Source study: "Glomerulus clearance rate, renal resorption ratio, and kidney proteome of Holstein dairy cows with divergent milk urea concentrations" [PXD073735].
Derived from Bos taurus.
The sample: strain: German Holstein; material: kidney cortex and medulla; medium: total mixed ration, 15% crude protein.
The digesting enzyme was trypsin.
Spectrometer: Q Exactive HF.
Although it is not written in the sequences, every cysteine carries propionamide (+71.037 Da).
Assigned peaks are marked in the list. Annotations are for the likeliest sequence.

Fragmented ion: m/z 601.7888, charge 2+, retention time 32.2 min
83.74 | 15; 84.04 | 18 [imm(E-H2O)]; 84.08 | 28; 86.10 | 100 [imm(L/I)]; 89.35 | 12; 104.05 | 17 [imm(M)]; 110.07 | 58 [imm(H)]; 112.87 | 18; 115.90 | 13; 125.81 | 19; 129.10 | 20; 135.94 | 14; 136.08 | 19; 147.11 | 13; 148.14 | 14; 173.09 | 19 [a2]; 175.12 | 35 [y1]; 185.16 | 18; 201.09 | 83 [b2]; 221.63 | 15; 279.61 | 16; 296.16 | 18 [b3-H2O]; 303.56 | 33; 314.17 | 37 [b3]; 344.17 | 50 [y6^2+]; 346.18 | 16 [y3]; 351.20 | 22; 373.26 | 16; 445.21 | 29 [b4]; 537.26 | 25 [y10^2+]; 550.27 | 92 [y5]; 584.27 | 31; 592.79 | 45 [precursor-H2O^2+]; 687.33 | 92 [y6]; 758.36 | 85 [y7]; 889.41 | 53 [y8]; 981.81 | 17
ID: EALMAHGFGNR
Reliability: 99%
Elemental formula: C51H79N17O15S; Error: -2.6 ppm; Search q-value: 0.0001; Protein match: Delta-aminolevulinic acid dehydratase (ALAD, Q58DK5); Protein positions: 180-190; Species: Bos taurus; Precursor neutral mass: 1201.563 Da; Order taken from the database: G7-F8, G9-N10